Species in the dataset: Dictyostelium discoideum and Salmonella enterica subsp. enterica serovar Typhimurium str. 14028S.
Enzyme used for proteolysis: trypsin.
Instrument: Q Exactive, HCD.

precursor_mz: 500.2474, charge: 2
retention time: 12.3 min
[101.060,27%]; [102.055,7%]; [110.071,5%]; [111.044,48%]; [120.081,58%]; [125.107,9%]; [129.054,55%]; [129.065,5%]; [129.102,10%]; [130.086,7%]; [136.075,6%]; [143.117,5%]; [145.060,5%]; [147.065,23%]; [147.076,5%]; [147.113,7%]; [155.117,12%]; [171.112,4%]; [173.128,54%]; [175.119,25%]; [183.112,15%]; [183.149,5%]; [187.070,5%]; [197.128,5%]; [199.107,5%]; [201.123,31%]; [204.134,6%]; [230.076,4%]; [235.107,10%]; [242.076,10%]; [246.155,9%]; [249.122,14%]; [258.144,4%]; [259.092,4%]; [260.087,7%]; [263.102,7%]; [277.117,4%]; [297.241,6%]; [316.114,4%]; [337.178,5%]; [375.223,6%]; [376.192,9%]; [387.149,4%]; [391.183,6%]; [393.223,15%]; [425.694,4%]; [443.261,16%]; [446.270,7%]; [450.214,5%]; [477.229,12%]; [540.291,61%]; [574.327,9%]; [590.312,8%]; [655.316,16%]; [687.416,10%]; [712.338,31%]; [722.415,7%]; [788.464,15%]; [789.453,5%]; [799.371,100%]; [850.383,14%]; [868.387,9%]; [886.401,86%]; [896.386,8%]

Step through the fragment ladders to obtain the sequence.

Precursor neutral mass is 998.480 Da (m/z 500.2474, charge state 2+).

The y-ion series, read from the C-terminus, with a start of 19.018 (water plus a proton):
y1 175.119: +156.101 = R
y2 246.155: +71.036 = A
y3 393.223: +147.068 = F
y4 540.291: +147.068 = F
y5 655.316: +115.025 = D
y6 712.338: +57.022 = G
y7 799.371: +87.033 = S
y8 886.401: +87.030 = S
From the last y ion to the whole peptide (MH+): 113.09 = L/I

Match: LSSGDFFAR, calculated mass 998.482 Da. The steps do not tell L from I, so the letters chosen there are not shown by the ladders.

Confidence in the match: 0.99
Annotated peaks:
120.081 immonium F
145.060 int SG
173.128 a2
175.119 y1
183.112 b2-H2O
201.123 b2
235.107 int DF-CO
242.076 int SGD-H2O
246.155 y2
260.087 int SGD
263.102 int DF
391.183 y7-H2O++
393.223 y3
540.291 y4
655.316 y5
712.338 y6
799.371 y7
868.387 y8-H2O
886.401 y8